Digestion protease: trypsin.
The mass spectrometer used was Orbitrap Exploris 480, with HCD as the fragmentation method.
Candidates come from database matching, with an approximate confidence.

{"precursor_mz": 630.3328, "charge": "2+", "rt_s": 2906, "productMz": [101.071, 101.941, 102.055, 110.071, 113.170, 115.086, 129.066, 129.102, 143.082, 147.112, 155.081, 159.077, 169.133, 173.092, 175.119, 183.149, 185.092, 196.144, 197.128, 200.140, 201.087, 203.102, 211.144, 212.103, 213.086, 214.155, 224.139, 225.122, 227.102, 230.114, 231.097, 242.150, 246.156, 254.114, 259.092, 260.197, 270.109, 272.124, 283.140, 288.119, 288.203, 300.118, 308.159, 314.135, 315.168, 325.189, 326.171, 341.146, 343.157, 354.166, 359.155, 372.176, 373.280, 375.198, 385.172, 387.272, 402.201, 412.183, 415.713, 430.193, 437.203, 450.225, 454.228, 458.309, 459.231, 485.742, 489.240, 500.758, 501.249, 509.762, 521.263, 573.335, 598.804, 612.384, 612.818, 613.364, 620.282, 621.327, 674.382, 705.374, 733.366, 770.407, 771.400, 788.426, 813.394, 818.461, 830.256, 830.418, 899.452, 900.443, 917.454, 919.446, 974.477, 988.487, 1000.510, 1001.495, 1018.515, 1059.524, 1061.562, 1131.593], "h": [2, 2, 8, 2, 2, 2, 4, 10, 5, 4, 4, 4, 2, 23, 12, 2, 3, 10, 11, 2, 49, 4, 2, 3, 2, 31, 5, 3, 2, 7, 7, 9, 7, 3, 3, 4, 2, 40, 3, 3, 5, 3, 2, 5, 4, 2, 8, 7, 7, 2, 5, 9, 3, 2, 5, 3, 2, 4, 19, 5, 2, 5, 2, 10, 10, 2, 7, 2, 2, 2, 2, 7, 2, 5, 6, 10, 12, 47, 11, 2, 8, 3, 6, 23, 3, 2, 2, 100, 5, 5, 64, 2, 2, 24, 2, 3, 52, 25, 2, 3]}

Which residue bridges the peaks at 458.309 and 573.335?
Delta = 115.026; match: aspartate (D) (residue mass 115.027).

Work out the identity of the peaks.
101.07 is a1+ | 102.06 is Imm-E | 175.12 is y1+ | 214.16 is a2+ | 224.14 is b2-H2O+ | 225.12 is b2-NH3+ | 242.15 is b2+ | 270.11 is internal TDA-H2O | 288.12 is internal TDA | 288.20 is y2+ | 325.19 is b3-H2O+ | 326.17 is b3-NH3+ | 387.27 is y3+ | 454.23 is b4-H2O+ | 458.31 is y4+ | 500.76 is y9-H2O++ | 501.25 is y9-NH3++ | 509.76 is y9++ | 573.34 is y5+ | 621.33 is p-H2O++ | 674.38 is y6+ | 771.40 is y7-NH3+ | 788.43 is y7+ | 899.45 is y8-H2O+ | 900.44 is y8-NH3+ | 1000.51 is y9-H2O+ | 1001.50 is y9-NH3+ | 1018.52 is y9+ | 1131.59 is y10+

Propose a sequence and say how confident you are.
QITENTDAVIR
Confidence: 0.99
Close rivals: none
Likely also present: AEAASPLMNEAR, charge 2, m/z 630.31; its peaks: 201.09 is b2+ | 246.16 is y2+ | 272.12 is b3+ | 375.20 is y3+ | 430.19 is b5+ | 489.24 is y4+ | 620.28 is y5+ | 733.37 is y6+ | 830.42 is y7+ | 917.45 is y8+ | 988.49 is y9+ | 1059.52 is y10+